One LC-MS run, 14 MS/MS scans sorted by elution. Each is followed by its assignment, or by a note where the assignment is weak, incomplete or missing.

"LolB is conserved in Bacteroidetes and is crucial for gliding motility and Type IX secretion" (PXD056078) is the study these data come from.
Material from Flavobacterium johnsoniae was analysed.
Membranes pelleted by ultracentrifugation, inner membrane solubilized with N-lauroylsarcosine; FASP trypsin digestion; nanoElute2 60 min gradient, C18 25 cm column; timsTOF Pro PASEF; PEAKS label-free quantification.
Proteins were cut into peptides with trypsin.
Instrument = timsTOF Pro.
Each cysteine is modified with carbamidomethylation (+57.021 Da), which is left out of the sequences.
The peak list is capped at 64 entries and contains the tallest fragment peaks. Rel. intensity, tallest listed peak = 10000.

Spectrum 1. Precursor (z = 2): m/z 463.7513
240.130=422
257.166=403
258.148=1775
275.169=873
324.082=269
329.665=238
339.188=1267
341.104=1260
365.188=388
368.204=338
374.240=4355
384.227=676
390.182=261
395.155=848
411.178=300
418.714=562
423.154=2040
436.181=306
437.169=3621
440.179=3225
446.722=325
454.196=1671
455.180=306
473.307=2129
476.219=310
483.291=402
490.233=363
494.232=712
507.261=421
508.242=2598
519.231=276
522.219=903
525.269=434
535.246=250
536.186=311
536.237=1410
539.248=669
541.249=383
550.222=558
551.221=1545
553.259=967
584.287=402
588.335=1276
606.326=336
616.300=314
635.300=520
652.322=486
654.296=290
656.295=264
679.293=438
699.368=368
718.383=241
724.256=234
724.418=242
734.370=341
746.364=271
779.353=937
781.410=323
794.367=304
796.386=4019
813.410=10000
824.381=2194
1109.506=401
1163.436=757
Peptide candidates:
1. LD(-h2o)QDVVQK: good
Elemental formula: C40H67N11O14 | Monoisotopic mass: 925.4869 Da | Precursor error: +1.2 ppm | Intensity explained: 58% | Bonds covered: 5 of 7 | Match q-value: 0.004 | Protein match: Outer membrane receptor for ferrienterochelin and colicins (SAMN05444388_103236, A0A1M5KW87) | Measured neutral mass: 925.488 Da
Fragment ions: [(813.410, "y7+"), (374.240, "y3+"), (796.386, "y7-NH3+"), (437.169, "b4-NH3+"), (440.179, "int D(-h2o)QDV"), (473.307, "y4+"), (258.148, "y2-NH3+"), (454.196, "b4+"), (536.237, "b5-NH3+"), (588.335, "y5+"), (553.259, "b5+"), (275.169, "y2+"), (635.300, "b6-NH3+"), (652.322, "b6+"), (525.269, "a5+"), (699.368, "y6-NH3+"), (436.181, "b4-H2O+"), (535.246, "b5-H2O+")]

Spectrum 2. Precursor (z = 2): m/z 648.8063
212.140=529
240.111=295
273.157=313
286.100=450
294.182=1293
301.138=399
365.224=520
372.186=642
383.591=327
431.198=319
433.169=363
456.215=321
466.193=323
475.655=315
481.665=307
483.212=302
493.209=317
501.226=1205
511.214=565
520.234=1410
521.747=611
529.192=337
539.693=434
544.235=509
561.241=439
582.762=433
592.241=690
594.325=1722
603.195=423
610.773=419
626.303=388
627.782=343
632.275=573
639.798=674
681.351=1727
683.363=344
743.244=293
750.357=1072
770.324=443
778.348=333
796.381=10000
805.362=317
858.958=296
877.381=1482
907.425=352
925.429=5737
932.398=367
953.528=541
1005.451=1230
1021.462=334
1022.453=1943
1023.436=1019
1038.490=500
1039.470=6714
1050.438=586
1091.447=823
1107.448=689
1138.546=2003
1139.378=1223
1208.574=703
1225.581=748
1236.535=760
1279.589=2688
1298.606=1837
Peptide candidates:
1. ASVNEN(deam)STQAFK: firm
Elemental formula: C54H85N15O22 | Monoisotopic mass: 1295.5994 Da | Precursor error: -1.0 ppm | Intensity explained: 57% | Bonds covered: 9 of 11 | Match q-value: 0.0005 | Protein match: YaiO beta-barrel domain-containing protein (Fjoh_3923, A5FCY8) | Measured neutral mass: 1295.598 Da
Fragment ions: [(796.381, "y7+"), (1039.470, "y9+"), (925.429, "y8+"), (1138.546, "y10+"), (1022.453, "y9-NH3+"), (681.351, "y6+"), (594.325, "y5+"), (520.234, "y9++"), (294.182, "y2+"), (501.226, "b5+"), (1225.581, "y11+"), (639.798, "p-H2O++"), (372.186, "b4+"), (365.224, "y3+"), (932.398, "b9+"), (907.425, "y8-H2O+"), (1021.462, "y9-H2O+"), (483.212, "b5-H2O+")]

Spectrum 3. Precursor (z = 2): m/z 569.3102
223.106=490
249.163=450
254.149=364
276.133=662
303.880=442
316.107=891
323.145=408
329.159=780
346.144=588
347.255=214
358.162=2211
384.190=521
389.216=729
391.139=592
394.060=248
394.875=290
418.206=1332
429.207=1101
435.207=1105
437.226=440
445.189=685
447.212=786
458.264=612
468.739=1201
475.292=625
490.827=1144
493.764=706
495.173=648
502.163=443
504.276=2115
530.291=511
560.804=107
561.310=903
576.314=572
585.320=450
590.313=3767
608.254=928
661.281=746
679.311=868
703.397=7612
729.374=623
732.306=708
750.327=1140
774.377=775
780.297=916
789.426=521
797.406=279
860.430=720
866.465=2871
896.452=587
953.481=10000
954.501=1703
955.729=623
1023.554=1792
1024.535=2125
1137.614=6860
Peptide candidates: unknown
Measured neutral mass: 1136.606 Da

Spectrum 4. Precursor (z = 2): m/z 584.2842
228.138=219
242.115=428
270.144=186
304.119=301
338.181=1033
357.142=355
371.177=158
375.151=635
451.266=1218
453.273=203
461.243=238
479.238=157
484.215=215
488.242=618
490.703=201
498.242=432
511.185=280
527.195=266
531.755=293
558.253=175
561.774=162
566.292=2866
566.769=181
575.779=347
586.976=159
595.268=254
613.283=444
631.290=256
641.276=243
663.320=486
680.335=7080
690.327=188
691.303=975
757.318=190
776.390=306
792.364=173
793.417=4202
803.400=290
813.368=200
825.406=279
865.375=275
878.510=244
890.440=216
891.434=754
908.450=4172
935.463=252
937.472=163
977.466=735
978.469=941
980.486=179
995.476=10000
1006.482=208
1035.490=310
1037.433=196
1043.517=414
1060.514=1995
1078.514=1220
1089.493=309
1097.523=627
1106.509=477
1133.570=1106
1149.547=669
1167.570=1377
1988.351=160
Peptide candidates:
1. ATSDLNDLYR: firm
Elemental formula: C49H78N14O19 | Monoisotopic mass: 1166.5568 Da | Precursor error: -2.5 ppm | Intensity explained: 65% | Bonds covered: 7 of 9 | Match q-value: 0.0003 | Protein match: DNA-directed RNA polymerase subunit beta' (rpoC, A5FIJ4) | Measured neutral mass: 1166.554 Da | Cleavage: one end was not made by the enzyme
Fragment ions: [(995.476, "y8+"), (680.335, "y5+"), (793.417, "y6+"), (908.450, "y7+"), (566.292, "y4+"), (1078.514, "y9-H2O+"), (451.266, "y3+"), (338.181, "y2+"), (977.466, "y8-H2O+"), (375.151, "b4+"), (498.242, "y8++"), (242.115, "b3-H2O+"), (357.142, "b4-H2O+"), (776.390, "y6-NH3+"), (890.440, "y7-H2O+"), (813.368, "b8-NH3+")]

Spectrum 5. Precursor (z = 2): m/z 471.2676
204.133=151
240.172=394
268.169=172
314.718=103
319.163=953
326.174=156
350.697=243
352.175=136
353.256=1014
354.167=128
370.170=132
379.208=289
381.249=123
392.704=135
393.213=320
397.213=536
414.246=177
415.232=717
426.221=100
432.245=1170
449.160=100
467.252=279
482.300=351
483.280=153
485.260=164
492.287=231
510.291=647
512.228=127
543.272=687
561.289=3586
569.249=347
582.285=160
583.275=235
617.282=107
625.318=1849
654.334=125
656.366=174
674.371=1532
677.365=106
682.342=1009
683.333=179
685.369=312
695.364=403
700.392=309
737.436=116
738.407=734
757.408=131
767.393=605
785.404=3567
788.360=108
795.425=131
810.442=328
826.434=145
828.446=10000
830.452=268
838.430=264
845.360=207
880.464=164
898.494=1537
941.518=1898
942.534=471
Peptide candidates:
1. IAT(-h2o)LEIDGK: good
Elemental formula: C42H72N10O14 | Monoisotopic mass: 940.5229 Da | Precursor error: -2.4 ppm | Intensity explained: 55% | Bonds covered: 8 of 8 | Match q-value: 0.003 | Measured neutral mass: 940.521 Da
Fragment ions: [(828.446, "y8+"), (561.289, "y5+"), (674.371, "y6+"), (432.245, "y4+"), (353.256, "a4+"), (319.163, "y3+"), (738.407, "b7+"), (543.272, "y5-H2O+"), (510.291, "b5+"), (240.172, "a3+"), (482.300, "a5+"), (810.442, "y8-H2O+"), (379.208, "y7++"), (656.366, "y6-H2O+"), (268.169, "b3+"), (204.133, "y2+"), (757.408, "y7+"), (795.425, "b8+"), (381.249, "b4+")]

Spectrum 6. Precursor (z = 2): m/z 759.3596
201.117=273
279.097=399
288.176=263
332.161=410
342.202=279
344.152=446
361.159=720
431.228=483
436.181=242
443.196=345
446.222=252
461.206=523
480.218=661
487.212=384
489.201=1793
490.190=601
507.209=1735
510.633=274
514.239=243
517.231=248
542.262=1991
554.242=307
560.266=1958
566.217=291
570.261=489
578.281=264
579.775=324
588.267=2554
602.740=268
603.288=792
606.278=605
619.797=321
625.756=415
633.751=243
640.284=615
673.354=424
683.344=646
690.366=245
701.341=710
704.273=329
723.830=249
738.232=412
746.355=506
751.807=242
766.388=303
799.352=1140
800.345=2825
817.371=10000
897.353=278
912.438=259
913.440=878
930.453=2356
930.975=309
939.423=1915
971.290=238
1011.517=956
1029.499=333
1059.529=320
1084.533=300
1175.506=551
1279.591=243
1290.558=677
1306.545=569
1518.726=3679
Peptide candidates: no confident match
Measured neutral mass: 1516.705 Da

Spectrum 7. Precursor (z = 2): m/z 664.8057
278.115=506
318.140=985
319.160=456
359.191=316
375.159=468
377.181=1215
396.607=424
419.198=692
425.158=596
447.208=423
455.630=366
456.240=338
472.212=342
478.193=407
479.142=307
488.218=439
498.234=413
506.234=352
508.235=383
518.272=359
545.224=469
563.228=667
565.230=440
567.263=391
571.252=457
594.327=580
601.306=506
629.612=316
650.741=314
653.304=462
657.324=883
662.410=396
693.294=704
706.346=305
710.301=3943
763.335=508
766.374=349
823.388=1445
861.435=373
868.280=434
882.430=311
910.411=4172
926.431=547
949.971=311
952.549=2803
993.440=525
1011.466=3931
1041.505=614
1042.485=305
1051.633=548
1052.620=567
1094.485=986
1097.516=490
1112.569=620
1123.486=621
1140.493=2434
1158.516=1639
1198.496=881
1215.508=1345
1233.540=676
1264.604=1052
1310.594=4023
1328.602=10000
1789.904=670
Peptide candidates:
1. IGM(ox)TSIFDEN(deam)GK: good
Elemental formula: C56H89N13O22S | Monoisotopic mass: 1327.5966 Da | Precursor error: +0.2 ppm | Intensity explained: 54% | Bonds covered: 8 of 11 | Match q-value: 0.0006 | Protein match: Large ribosomal subunit protein uL3 (rplC, A5FMY1) | Measured neutral mass: 1327.597 Da
Fragment ions: [(1328.602, "p+"), (910.411, "y8+"), (710.301, "y6+"), (1011.466, "y9+"), (1140.493, "y10-H2O+"), (1158.516, "y10+"), (823.388, "y7+"), (1215.508, "y11+"), (1198.496, "y11-NH3+"), (419.198, "b4+"), (563.228, "y5+"), (993.440, "y9-H2O+"), (601.306, "b6-H2O+"), (545.224, "y5-H2O+"), (319.160, "y3+"), (488.218, "b5-H2O+"), (506.234, "b5+"), (766.374, "b7+")]

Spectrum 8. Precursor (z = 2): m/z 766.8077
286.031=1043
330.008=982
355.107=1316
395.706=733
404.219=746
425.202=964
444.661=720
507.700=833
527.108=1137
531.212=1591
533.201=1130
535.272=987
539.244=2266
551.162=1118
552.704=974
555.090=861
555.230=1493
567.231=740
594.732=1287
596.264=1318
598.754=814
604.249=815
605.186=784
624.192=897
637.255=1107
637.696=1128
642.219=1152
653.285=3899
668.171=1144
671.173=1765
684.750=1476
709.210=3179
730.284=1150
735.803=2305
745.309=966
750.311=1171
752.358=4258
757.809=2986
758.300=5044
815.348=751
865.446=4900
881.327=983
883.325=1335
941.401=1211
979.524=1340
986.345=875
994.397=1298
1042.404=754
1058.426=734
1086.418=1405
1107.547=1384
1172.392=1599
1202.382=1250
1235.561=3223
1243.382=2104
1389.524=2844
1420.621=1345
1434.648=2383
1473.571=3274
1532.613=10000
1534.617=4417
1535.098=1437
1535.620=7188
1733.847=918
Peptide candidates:
1. DADAEIIVGGNYDK + an iron(III) ion in place of three protons (+52.911 Da) (site open): good
Measured neutral mass: 1531.601 Da
Fragment ions: [(1532.613, "p+"), (758.300, "p-NH3++"), (865.446, "y8+"), (752.358, "y7+"), (653.285, "y6+"), (757.809, "p-H2O++"), (539.244, "y4+"), (596.264, "y5+"), (668.171, "b6+"), (425.202, "y3+"), (555.090, "b5+")]

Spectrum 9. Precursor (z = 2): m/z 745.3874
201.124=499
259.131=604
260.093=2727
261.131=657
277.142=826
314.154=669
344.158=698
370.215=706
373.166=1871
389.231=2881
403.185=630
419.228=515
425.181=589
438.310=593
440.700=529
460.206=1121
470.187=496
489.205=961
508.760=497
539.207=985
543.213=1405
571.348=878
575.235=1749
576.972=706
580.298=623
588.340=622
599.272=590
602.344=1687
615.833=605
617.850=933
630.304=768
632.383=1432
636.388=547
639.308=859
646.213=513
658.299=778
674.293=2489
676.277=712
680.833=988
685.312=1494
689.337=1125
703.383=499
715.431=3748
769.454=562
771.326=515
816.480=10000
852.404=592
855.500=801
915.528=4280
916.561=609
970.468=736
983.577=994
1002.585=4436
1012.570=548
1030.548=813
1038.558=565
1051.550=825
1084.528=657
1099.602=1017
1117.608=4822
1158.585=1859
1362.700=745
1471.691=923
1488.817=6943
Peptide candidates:
1. GSDLDSVTLNVIEK: good
Elemental formula: C63H108N16O25 | Monoisotopic mass: 1488.7672 Da | Precursor error: -4.6 ppm | Intensity explained: 38% | Bonds covered: 6 of 13 | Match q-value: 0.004 | Protein match: ATP synthase subunit alpha (atpA, A5FL34) | Measured neutral mass: 1488.760 Da | Cleavage: one end was not made by the enzyme
Fragment ions: [(816.480, "y7+"), (1117.608, "y10+"), (1002.585, "y9+"), (715.431, "y6+"), (674.293, "b7+"), (373.166, "b4+"), (575.235, "b6+"), (602.344, "y5+"), (1099.602, "y10-H2O+"), (1084.528, "b11-NH3+"), (259.131, "y2-NH3+"), (470.187, "b5-H2O+")]

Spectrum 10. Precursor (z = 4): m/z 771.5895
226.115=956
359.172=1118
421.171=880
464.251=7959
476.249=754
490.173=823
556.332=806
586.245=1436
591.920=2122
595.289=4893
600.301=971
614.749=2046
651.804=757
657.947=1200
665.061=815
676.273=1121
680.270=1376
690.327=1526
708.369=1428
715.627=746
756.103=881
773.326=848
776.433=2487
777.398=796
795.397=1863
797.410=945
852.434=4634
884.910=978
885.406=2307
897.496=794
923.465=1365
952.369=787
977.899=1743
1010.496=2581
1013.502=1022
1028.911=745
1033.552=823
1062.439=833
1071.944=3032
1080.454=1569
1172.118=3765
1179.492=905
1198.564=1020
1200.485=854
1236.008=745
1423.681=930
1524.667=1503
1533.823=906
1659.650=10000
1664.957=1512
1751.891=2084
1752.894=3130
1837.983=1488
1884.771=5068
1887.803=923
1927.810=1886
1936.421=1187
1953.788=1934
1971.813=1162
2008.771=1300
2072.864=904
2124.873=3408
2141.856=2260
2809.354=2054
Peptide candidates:
1. YNDNWHFNHMWNPQSTSAGSIMPGYK at M+1: firm
Elemental formula: C138H188N38O40S2 | Monoisotopic mass: 3081.3286 Da | Intensity explained: 54% | Bonds covered: 13 of 25 | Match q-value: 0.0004 | Measured neutral mass: 3082.329 Da (M+1 peak)
Fragment ions: [(1659.650, "b12+"), (464.251, "y4+"), (1884.771, "b14+"), (595.289, "y5+"), (852.434, "y8+"), (1071.944, "b17-NH3++"), (1010.496, "y10+"), (2141.856, "b17-H2O+"), (614.749, "b9++"), (1953.788, "b15-H2O+"), (795.397, "y7+"), (977.899, "b15-NH3++"), (1080.454, "b17++"), (586.245, "b13+++"), (708.369, "y6+"), (680.270, "b10++"), (923.465, "y9+"), (657.947, "b15+++"), (1971.813, "b15+"), (1198.564, "y12+"), (1423.681, "y14+"), (1179.492, "b20-NH3++"), (2072.864, "b16+"), (777.398, "y7-H2O+"), (1236.008, "b21-NH3++")]

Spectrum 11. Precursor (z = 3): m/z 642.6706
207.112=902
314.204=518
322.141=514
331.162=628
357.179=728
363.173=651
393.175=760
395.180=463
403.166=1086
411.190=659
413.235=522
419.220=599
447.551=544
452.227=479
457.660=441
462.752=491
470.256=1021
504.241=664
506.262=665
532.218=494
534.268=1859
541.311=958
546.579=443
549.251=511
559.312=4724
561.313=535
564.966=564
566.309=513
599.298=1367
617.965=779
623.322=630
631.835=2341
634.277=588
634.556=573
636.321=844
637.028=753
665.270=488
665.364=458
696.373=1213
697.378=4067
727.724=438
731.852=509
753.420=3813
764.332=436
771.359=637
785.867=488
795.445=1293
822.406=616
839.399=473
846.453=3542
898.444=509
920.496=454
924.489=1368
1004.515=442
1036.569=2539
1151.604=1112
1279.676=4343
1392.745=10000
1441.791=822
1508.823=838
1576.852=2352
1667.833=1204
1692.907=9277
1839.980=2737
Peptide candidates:
1. SFN(deam)AILQDIQVHPVTDK: firm
Elemental formula: C86H136N22O28 | Monoisotopic mass: 1924.9894 Da | Precursor error: +0.3 ppm | Intensity explained: 46% | Bonds covered: 10 of 16 | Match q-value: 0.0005 | Protein match: Large ribosomal subunit protein bL25 (rplY, A5FKV4) | Measured neutral mass: 1924.990 Da
Fragment ions: [(1392.745, "y12+"), (559.312, "y5+"), (1279.676, "y11+"), (753.420, "y13++"), (846.453, "y15++"), (1036.569, "y9+"), (1576.852, "y14+"), (631.835, "y11-NH3++"), (795.445, "y7+"), (696.373, "y6+"), (1151.604, "y10+"), (403.166, "b4-H2O+"), (207.112, "a2+"), (357.179, "int LQD"), (322.141, "a3+")]

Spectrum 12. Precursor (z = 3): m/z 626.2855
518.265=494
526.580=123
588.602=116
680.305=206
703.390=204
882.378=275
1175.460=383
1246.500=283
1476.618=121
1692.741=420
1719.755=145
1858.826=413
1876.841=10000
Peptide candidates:
1. LADTYLMEAEALGGTGAR with a calcium ion in place of two protons (+37.947 Da) (unlocalised): tentative
Measured neutral mass: 1875.835 Da
Fragment ions: [(1876.841, "p+"), (518.265, "y6+"), (1692.741, "y16+"), (1175.460, "b10+"), (1246.500, "b11+"), (882.378, "y17++"), (1476.618, "y14+")]

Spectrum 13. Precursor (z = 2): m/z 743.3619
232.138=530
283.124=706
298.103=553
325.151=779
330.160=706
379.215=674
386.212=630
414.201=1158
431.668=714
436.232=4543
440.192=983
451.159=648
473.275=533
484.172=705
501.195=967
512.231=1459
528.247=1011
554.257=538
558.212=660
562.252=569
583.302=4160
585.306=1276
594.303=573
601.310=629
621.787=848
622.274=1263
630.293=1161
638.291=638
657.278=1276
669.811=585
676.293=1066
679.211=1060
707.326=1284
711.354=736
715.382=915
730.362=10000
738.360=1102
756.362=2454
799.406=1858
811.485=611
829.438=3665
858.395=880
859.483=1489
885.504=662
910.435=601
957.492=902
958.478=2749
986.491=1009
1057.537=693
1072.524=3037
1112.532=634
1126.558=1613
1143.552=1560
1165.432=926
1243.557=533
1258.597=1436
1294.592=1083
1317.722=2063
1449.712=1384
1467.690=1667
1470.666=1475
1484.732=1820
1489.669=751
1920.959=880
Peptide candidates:
1. GVADANQ(deam)VFFGFGR: good
2. GVADAN(deam)QVFFGFGR: speculative
Localization is not certain.
Elemental formula: C68H96N18O20 | Monoisotopic mass: 1484.7048 Da | Precursor error: +3.0 ppm | Intensity explained: 47% | Bonds covered: 10 of 13 | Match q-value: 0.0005 | Protein match: TonB-dependent Receptor Plug Domain (SAMN05444388_10978, A0A1M5S0F2) | Measured neutral mass: 1484.709 Da
Fragment ions, taking the likeliest candidate: [(730.362, "y6+"), (436.232, "y4+"), (583.302, "y5+"), (829.438, "y7+"), (1072.524, "y9+"), (958.478, "y8+"), (756.362, "b8+"), (1143.552, "y10+"), (1258.597, "y11+"), (657.278, "b7+"), (414.201, "b5+"), (1294.592, "b13-NH3+"), (528.247, "b6+"), (325.151, "b4-H2O+"), (379.215, "y3+"), (232.138, "y2+")]

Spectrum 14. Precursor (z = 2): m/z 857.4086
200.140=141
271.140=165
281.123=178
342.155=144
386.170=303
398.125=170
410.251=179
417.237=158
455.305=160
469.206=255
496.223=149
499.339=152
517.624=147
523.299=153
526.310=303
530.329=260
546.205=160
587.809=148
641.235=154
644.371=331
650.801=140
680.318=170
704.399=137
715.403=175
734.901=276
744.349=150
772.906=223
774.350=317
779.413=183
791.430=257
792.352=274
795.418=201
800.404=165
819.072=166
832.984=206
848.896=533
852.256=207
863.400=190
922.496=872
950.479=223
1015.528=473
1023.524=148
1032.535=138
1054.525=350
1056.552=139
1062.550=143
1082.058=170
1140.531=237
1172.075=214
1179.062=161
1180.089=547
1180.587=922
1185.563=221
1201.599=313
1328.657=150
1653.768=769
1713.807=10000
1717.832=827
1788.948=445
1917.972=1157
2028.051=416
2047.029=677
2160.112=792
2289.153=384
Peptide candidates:
1. VNGN(deam)QFMMFNIIER: tentative
2. VN(deam)GNQFMMFNIIER: speculative
Localization is not certain.
Measured neutral mass: 1712.803 Da
Fragment ions, taking the likeliest candidate: [(1713.807, "p+"), (922.496, "y7+"), (848.896, "p-NH3++"), (644.371, "y5+"), (386.170, "b4+"), (530.329, "y4+"), (791.430, "y6+"), (271.140, "b3+"), (1328.657, "y10+"), (496.223, "b5-H2O+")]